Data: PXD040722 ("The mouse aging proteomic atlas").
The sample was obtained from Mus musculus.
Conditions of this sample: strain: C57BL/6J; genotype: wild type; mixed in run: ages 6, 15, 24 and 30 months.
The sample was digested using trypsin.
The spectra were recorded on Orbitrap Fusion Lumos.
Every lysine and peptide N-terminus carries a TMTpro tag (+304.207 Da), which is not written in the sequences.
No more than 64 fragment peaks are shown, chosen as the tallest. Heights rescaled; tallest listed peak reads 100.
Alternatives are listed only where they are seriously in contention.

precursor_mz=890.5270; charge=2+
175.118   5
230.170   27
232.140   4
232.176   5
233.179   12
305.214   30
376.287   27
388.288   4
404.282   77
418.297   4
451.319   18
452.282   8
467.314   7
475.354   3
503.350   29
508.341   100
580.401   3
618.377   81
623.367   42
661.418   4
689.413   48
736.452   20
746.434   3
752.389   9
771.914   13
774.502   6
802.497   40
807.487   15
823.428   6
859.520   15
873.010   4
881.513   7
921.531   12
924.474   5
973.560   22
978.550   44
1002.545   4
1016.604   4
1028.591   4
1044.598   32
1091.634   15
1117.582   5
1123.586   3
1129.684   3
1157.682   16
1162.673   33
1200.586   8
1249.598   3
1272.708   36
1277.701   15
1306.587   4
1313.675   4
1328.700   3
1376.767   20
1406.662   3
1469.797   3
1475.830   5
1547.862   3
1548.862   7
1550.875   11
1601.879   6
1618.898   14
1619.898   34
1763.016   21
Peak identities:
y1 +K 451.319
y2 +G 508.341
y3 +D 623.367
y4 +I 736.452
y5 +A 807.487
y6 +N 921.531
y7 +G 978.550
y8 +L 1091.634
y9 +A 1162.673
y10 +D 1277.701
y11 +V 1376.767
b1 +V 404.282
b2 +V 503.350
b3 +D 618.377
b4 +A 689.413
b5 +L 802.497
b6 +G 859.520
b7 +N 973.560
b8 +A 1044.598
b9 +I 1157.682
b10 +D 1272.708
a1 376.287
a2 475.354
a4 661.418
a5 774.502
a8 1016.604
a9 1129.684
parent-18(2+) 881.513
whole tag 305.214
Peptide matches: {"VVDALGNAIDGK": 0.99}
Mods: only the fixed ones
Chemical formula: C66[13C]14H136N16[15N]4O24
Precursor mass error: +0.4 ppm
Intensity explained: 75%
From protein: ATP synthase F(1) complex subunit alpha, mitochondrial (Atp5f1a, Q03265)
Location: 150-161
Taxon: Mus musculus
Observed mass: 1779.039 Da